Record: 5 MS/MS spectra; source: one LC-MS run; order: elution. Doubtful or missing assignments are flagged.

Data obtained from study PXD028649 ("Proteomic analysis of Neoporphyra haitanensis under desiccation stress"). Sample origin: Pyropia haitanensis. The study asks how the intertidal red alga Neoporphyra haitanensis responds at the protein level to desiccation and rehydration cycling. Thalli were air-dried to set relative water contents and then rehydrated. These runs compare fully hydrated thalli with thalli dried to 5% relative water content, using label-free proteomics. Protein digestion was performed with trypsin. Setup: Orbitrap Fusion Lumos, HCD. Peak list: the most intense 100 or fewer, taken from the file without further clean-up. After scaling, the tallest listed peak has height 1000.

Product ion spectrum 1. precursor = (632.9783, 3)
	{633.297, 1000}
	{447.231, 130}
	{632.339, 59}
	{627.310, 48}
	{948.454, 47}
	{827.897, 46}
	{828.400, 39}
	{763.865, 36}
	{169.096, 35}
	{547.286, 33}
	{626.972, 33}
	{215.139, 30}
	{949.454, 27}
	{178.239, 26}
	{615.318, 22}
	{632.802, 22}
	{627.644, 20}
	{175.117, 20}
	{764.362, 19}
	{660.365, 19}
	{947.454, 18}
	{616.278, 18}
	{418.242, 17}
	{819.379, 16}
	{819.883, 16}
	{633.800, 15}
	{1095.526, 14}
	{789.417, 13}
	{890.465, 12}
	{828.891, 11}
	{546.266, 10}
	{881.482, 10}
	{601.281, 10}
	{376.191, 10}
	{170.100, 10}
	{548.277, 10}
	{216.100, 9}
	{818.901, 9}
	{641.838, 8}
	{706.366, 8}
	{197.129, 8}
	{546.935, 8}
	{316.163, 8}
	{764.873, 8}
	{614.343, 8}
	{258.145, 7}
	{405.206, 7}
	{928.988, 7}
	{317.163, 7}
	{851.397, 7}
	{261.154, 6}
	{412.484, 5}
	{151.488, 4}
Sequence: ELQDELKETEIEATAR, carrying a sodium ion in place of a proton (+21.982 Da) at an undetermined site
Est. probability: 90%
Assignments:
y1 175.117
a2 215.139
y4 418.242
y5 547.286
precursor-18^3 626.972
precursor-17^3 627.310
precursor-17^3 iso1 627.644
y11^2 641.838
y6 660.365
y12^2 706.366
y13^2 763.865
y13^2 iso1 764.362
y7 789.417
y14-18^2 818.901
y14-17^2 819.379
y14-17^2 iso1 819.883
y14^2 827.897
y14^2 iso1 828.400
y8 890.465

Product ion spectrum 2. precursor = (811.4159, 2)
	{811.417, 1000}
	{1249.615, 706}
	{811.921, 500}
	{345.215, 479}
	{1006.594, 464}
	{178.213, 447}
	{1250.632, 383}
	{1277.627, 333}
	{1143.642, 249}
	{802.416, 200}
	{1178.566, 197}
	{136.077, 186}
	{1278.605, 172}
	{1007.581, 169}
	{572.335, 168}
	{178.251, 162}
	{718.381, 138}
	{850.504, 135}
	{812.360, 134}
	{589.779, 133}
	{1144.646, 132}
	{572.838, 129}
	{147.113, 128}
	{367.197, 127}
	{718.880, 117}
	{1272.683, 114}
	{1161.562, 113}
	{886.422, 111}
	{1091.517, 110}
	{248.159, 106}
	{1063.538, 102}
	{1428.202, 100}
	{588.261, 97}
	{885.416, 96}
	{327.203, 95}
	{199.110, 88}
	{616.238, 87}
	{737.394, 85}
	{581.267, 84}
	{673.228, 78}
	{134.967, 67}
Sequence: no confident match

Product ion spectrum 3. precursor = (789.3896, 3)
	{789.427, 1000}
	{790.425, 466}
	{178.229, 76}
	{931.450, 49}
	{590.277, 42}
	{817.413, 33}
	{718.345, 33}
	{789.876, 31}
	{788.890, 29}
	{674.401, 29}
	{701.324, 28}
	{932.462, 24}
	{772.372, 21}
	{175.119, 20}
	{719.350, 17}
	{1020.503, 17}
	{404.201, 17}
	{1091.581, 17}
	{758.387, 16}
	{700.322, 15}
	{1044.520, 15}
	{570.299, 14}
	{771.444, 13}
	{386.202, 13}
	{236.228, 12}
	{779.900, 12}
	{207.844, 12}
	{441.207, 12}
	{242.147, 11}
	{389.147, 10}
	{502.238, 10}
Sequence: AGITNLTGYEASGSINVQGEEQK
Est. probability: 90%
Intensity explained: 13%
Assignments:
b3 242.147
y3-18 386.202
y5 590.277
y6-18 700.322
y6-17 701.324
y6 718.345
y6 iso1 719.350
y7 817.413
y8 931.450
b10 1020.503
y9 1044.520

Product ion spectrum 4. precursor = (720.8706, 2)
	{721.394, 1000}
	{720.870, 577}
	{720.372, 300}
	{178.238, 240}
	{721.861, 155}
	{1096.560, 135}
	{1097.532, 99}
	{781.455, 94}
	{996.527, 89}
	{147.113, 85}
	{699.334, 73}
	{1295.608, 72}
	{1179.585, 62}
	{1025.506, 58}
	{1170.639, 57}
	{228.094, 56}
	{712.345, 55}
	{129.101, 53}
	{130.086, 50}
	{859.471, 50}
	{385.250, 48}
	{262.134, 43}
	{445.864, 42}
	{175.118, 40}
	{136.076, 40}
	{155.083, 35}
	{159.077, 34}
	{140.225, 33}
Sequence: ASSVAQVVSSLQDK + a sodium ion in place of a proton (+21.982 Da) (site open)
Est. probability: 40%
Assignments:
y1-18 129.101
y1-17 130.086
y1 147.113
b2 159.077
b3-18 228.094
y6 699.334
precursor-17^2 712.345
precursor^2 720.870
y9 1025.506
y10 1096.560

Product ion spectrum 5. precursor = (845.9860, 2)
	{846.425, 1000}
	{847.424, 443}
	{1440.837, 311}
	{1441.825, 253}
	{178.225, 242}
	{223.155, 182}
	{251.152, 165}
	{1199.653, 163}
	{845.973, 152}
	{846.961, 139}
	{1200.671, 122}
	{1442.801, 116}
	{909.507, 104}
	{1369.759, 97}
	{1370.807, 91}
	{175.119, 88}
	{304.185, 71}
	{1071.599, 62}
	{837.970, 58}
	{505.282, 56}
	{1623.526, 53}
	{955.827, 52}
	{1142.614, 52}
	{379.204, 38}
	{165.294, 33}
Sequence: HLAGLGAGAVLVSGAELR
Est. probability: 90%
Intensity explained: 30%
Assignments:
y1 175.119
a2 223.155
b2 251.152
b4 379.204
precursor^2 845.973
y11 1071.599
y13 1199.653
y15 1369.759
y16 1440.837